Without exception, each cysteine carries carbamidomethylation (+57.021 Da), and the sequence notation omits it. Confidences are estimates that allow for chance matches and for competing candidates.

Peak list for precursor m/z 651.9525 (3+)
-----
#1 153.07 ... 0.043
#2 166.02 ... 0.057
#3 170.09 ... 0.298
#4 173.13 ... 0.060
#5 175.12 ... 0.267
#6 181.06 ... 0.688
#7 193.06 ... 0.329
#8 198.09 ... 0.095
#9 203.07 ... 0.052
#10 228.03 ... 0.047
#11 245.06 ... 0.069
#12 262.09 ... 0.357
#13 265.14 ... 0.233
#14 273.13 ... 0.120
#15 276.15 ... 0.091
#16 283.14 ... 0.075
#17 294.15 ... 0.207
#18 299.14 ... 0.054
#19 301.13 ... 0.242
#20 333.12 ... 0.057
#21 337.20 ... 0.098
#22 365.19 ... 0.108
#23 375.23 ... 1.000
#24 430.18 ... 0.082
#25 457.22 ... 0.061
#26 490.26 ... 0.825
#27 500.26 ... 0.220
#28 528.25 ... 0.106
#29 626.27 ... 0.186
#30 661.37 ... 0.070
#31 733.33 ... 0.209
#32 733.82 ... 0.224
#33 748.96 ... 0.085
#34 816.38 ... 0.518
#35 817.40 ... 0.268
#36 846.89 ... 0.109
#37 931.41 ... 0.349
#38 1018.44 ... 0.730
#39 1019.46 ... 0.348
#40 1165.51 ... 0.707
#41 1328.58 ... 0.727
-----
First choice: NM[Oxidation]AGVHYFTDYYDSVR, 0.90
Molecular formula: C87H120N22O28S
Calculated monoisotopic mass: 1952.8363 Da
Intensity explained: 39%
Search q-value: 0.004
Measured neutral mass: 1952.836 Da
Order not shown by the fragments: N1-M2, G4-V5, T9-V15
Fragment ions:
m/z 1018.44: y8
m/z 1328.58: y10
m/z 1165.51: y9
m/z 262.09: b2
m/z 175.12: y1
m/z 733.82: y11 2+ M+1
m/z 733.33: y11 2+
m/z 294.15: int GVH
m/z 626.27: b6
m/z 846.89: y14 2+
m/z 365.19: int AGVH
m/z 198.09: b2-CH4SO
m/z 245.06: b2-NH3
m/z 457.22: int GVHY
m/z 333.12: b3

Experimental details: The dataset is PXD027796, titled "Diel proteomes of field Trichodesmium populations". Experimental condition: organism: Trichodesmium; material: colonies of mixed morphology; setting: open ocean surface, subtropical Atlantic; extract: SDS protein extract, tryptic digest. Digestion: trypsin. The measurements were made on Q Exactive HF.